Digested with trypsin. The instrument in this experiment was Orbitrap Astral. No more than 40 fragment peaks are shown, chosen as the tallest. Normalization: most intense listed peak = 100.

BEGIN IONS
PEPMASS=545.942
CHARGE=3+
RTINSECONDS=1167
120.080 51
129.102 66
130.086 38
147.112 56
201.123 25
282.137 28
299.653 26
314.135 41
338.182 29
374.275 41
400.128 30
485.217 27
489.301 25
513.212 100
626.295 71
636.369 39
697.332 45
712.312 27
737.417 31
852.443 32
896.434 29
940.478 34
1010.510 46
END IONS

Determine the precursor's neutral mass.
1634.804 Da, which is the difference m/z − 1.00728 multiplied by 3.

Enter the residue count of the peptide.
14 residues long.

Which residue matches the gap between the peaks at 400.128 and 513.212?
The gap is 113.084, which matches leucine or isoleucine (L/I), residue mass 113.084.

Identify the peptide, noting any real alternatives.
#1 M(ox)HDIIASDTFDKVK (prob. 99%)

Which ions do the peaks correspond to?
147.112: y1+ | 374.275: y3+ | 489.301: y4+ | 636.369: y5+ | 737.417: y6+ | 852.443: y7+ | 1010.510: y9+ | 400.128: b3+ | 513.212: b4+ | 626.295: b5+ | 697.332: b6+ | 129.102: y1-H2O+ | 130.086: y1-NH3+ | 485.217: a4+ | 120.080: Imm-F

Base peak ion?
What appears at m/z 513.212 is b4+, namely the first 4 residues (MHDI), charge 1+.

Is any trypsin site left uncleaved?
Uncut after K12; total 1.

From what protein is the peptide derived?
Periplasmic chaperone Spy (spy, P77754), residues 87 to 100.